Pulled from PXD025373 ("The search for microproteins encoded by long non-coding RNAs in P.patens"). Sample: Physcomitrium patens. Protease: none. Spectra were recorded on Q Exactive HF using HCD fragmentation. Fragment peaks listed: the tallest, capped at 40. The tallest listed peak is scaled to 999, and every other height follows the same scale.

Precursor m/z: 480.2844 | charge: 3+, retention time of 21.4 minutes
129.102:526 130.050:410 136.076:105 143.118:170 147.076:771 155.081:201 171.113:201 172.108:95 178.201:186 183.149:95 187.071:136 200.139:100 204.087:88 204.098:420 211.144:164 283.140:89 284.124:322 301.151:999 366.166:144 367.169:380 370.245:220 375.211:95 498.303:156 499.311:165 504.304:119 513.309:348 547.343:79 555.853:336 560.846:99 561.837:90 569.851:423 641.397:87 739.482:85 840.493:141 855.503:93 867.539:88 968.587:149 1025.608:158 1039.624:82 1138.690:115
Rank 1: VAKAGAKIQSALPGQ, 99%
PTMs: none
Monoisotopic mass: 1437.8304 Da
Intensity explained: 67%
Source protein: Uncharacterized protein (LOC112281944, A9RJU4)
Location: 265-279
Protein's organism: Physcomitrium patens
Stretches of unproven order: V1-A2, K3-A4, G5-A6, K7-I8, S10-A11
Peak annotations:
| m/z | ion |
|---|---|
| 301.151 | y_3 |
| 147.076 | y_1 |
| 569.851 | b_12++ |
| 204.098 | y_2 |
| 130.050 | y_1-NH3 |
| 513.309 | b_11++ |
| 284.124 | y_3-NH3 |
| 370.245 | b_4 |
| 155.081 | int(PG) |
| 171.113 | b_2 |
| 143.118 | a_2 |
| 211.144 | int(LP) |
| 1025.608 | b_11 |
| 498.303 | b_6 |
| 187.071 | y_2-NH3 |
| 504.304 | b_11-H2O++ |
| 1138.690 | b_12 |
| 200.139 | int(AK) |
| 560.846 | b_12-H2O++ |
| 183.149 | int(LP-CO) |
| 283.140 | y_3-H2O |
| 867.539 | b_9 |
| 739.482 | b_8 |